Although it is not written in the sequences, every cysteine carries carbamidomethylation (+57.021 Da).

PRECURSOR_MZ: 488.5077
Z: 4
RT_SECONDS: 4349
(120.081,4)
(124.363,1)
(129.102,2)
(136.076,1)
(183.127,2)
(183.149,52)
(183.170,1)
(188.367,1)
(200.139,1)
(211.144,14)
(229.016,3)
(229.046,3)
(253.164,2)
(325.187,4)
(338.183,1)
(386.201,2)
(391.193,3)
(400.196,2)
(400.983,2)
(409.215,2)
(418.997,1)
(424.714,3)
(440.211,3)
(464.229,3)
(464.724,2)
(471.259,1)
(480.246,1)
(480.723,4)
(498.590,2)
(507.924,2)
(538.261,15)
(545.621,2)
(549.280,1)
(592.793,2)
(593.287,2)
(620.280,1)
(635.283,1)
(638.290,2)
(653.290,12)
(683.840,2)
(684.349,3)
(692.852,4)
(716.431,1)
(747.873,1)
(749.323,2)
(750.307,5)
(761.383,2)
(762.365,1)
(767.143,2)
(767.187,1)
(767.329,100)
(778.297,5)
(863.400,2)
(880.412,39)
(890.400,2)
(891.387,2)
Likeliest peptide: KDRDHFQLGSLSHLLNA - fairly high
PTMs: none
Calculated monoisotopic mass: 1950.0072 Da
Precursor error: -2.8 ppm
Intensity explained: 7%
Backbone bonds with an ion: 7 of 16
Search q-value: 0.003
Measured neutral mass: 1950.002 Da
Matched peaks: F immonium (120.081) | b6-H2O^2+ (391.193) | b6^2+ (400.196) | b7^2+ (464.229) | b13^3+ (507.924) | b14^3+ (545.621) | b9^2+ (549.280) | b10^2+ (592.793) | b12^2+ (692.852) | b13^2+ (761.383)

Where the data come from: The sample was obtained from Homo sapiens. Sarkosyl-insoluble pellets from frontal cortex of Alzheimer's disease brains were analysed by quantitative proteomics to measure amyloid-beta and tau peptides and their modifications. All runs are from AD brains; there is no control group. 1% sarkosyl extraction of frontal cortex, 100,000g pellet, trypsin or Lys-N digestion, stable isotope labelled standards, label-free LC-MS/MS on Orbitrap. The sample: material: frontal cortex; clinical group: Alzheimer's disease. Proteolytic enzyme: Lys-N. Instrument used: Orbitrap Eclipse. Fragmentation used: HCD.